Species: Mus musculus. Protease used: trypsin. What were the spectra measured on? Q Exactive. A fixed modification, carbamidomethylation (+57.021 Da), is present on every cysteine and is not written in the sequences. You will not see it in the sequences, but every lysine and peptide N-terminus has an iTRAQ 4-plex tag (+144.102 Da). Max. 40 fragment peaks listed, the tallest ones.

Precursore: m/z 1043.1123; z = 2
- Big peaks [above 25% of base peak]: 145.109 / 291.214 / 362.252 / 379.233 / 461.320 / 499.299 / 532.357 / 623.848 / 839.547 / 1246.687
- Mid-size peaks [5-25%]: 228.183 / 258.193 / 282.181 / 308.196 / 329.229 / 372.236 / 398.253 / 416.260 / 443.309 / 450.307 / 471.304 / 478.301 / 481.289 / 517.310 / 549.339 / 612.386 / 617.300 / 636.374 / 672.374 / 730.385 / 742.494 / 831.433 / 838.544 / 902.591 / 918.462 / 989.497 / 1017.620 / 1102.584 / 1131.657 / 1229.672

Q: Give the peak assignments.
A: 145.109 whole tag, 258.193 b1+, 282.181 internal PIA, 291.214 y1+, 308.196 internal PPI, 329.229 b2+, 362.252 y2+, 379.233 internal PPIA, 398.253 b3-H2O+, 416.260 b3+, 443.309 y3-H2O+, 461.320 y3+, 478.301 internal PPIAV, 499.299 b4-H2O+, 517.310 b4+, 532.357 y4+, 549.339 internal PPIAVA, 612.386 b5-H2O+, 617.300 internal KDND, 623.848 b9++, 672.374 b10++, 742.494 y6+, 839.547 y7+, 902.591 b6+, 1017.620 b7+, 1131.657 b8+, 1229.672 b9-NH3+, 1246.687 b9+

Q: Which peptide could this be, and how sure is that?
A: IASTLKDNDPPIAVAK
Assignment confidence: 99%

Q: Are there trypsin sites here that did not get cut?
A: 1 found, after K6.

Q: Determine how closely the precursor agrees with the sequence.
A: m/z (calc) = 1043.1176; error = -5.1 ppm.

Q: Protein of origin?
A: Protein disulfide-isomerase A4 (Pdia4, P08003), residues 97 to 112.

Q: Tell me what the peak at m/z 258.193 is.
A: The signal at m/z 258.193 is annotated b1+: the first residue (I), charge 1+.